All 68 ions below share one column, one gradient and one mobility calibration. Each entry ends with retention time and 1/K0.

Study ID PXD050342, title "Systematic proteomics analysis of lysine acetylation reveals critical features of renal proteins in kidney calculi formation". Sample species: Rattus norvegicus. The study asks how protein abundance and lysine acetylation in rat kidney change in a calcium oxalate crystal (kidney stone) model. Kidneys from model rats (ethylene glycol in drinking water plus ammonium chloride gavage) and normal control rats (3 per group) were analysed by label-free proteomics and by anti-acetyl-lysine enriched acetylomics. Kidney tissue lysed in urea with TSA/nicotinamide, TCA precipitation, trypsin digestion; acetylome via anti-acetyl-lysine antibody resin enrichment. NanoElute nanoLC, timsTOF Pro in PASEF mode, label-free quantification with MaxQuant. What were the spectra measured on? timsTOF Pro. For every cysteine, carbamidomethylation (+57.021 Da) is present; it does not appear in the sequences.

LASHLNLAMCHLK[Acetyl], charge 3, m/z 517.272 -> 1/K0 0.801, RT 33.3 min
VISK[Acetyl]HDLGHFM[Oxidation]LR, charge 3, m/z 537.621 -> 1/K0 0.848, RT 30.0 min
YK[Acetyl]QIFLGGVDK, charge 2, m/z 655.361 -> 1/K0 0.955, RT 37.9 min
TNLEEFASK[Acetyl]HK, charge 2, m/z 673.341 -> 1/K0 1.000, RT 21.5 min
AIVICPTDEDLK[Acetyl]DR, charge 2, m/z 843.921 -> 1/K0 1.097, RT 34.7 min
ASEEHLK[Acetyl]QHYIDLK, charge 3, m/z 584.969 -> 1/K0 0.848, RT 22.1 min
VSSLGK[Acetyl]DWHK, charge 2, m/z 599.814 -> 1/K0 0.940, RT 17.1 min
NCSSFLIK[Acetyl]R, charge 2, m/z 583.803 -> 1/K0 0.904, RT 28.9 min
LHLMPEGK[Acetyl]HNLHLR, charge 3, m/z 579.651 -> 1/K0 0.902, RT 22.9 min
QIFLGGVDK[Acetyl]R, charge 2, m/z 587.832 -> 1/K0 0.938, RT 33.3 min
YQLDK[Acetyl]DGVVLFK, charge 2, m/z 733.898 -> 1/K0 1.069, RT 46.4 min
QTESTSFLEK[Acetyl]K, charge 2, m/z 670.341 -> 1/K0 0.988, RT 24.2 min
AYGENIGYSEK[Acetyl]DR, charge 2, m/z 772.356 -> 1/K0 1.042, RT 19.1 min
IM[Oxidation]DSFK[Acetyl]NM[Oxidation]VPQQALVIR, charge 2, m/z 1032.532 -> 1/K0 1.212, RT 41.6 min
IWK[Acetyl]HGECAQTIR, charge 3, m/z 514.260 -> 1/K0 0.797, RT 14.9 min
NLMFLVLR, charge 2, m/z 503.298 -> 1/K0 0.867, RT 52.5 min
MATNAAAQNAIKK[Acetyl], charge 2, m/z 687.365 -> 1/K0 0.982, RT 14.2 min
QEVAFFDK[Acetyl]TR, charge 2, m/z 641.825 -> 1/K0 0.950, RT 35.1 min
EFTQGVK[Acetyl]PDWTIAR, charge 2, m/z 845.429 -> 1/K0 1.092, RT 41.5 min
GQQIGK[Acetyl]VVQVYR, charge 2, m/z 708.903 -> 1/K0 0.988, RT 29.7 min
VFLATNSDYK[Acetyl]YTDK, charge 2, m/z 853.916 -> 1/K0 1.134, RT 31.8 min
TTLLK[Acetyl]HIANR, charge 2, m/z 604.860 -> 1/K0 0.965, RT 21.1 min
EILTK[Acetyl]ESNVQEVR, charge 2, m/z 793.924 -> 1/K0 1.076, RT 25.2 min
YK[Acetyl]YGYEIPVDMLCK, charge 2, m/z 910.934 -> 1/K0 1.131, RT 49.6 min
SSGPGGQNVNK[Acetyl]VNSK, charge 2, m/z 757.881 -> 1/K0 1.012, RT 8.9 min
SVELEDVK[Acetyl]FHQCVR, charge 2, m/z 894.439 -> 1/K0 1.148, RT 30.3 min
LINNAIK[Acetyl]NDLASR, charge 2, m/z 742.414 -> 1/K0 1.038, RT 34.0 min
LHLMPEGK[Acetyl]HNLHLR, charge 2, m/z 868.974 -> 1/K0 1.183, RT 23.0 min
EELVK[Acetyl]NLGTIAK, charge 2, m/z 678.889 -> 1/K0 1.003, RT 36.1 min
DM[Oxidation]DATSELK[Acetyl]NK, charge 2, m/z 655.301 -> 1/K0 0.971, RT 13.9 min
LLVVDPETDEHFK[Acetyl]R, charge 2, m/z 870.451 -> 1/K0 1.144, RT 33.7 min
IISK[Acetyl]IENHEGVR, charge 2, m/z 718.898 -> 1/K0 1.028, RT 17.1 min
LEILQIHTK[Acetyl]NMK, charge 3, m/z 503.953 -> 1/K0 0.826, RT 34.3 min
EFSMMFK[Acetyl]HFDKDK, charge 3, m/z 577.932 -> 1/K0 0.833, RT 35.8 min
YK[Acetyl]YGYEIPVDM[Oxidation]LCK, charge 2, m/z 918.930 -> 1/K0 1.137, RT 41.8 min
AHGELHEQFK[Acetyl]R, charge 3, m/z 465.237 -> 1/K0 0.845, RT 9.0 min
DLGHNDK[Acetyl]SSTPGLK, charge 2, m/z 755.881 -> 1/K0 1.033, RT 14.3 min
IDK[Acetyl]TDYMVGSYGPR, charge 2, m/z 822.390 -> 1/K0 1.059, RT 34.5 min
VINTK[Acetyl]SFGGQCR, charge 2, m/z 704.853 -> 1/K0 0.994, RT 20.0 min
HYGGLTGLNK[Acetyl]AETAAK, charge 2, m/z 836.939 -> 1/K0 1.132, RT 22.8 min
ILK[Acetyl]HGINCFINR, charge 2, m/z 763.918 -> 1/K0 1.086, RT 29.5 min
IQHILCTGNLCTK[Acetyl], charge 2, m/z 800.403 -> 1/K0 1.067, RT 30.3 min
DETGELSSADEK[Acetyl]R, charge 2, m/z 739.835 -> 1/K0 0.974, RT 15.2 min
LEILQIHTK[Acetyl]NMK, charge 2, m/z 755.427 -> 1/K0 1.097, RT 34.3 min
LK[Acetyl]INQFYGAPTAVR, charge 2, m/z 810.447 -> 1/K0 1.067, RT 40.2 min
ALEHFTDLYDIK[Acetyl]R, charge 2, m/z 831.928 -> 1/K0 1.103, RT 40.2 min
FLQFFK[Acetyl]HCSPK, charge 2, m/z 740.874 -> 1/K0 1.074, RT 36.5 min
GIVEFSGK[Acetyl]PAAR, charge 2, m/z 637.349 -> 1/K0 0.936, RT 29.5 min
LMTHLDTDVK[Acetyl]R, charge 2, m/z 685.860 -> 1/K0 1.008, RT 21.4 min
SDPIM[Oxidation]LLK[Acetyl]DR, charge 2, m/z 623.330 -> 1/K0 0.943, RT 41.0 min
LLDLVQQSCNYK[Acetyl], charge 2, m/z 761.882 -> 1/K0 1.031, RT 44.3 min
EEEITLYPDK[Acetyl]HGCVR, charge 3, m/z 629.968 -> 1/K0 0.900, RT 27.9 min
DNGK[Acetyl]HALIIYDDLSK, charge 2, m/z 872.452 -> 1/K0 1.111, RT 39.4 min
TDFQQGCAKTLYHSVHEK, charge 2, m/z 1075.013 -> 1/K0 1.261, RT 28.7 min
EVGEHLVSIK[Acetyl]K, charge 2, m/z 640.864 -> 1/K0 0.962, RT 21.5 min
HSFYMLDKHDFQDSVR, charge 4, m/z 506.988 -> 1/K0 0.834, RT 26.9 min
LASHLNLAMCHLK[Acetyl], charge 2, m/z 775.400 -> 1/K0 1.085, RT 33.4 min
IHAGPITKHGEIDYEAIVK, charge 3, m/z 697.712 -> 1/K0 0.927, RT 25.2 min
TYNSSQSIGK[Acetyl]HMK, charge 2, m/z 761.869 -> 1/K0 1.091, RT 10.9 min
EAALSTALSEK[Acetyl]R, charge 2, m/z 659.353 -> 1/K0 0.959, RT 27.1 min
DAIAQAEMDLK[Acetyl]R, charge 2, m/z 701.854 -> 1/K0 0.997, RT 38.1 min
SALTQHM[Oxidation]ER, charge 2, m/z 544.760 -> 1/K0 0.887, RT 7.0 min
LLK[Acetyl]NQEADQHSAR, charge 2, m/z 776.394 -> 1/K0 1.066, RT 8.7 min
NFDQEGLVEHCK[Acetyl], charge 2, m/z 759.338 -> 1/K0 1.028, RT 25.3 min
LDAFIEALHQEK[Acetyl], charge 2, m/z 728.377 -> 1/K0 1.017, RT 44.4 min
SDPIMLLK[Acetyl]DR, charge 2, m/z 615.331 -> 1/K0 0.925, RT 44.4 min
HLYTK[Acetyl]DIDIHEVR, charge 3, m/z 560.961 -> 1/K0 0.870, RT 25.6 min
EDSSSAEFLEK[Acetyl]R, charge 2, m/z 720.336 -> 1/K0 0.997, RT 26.9 min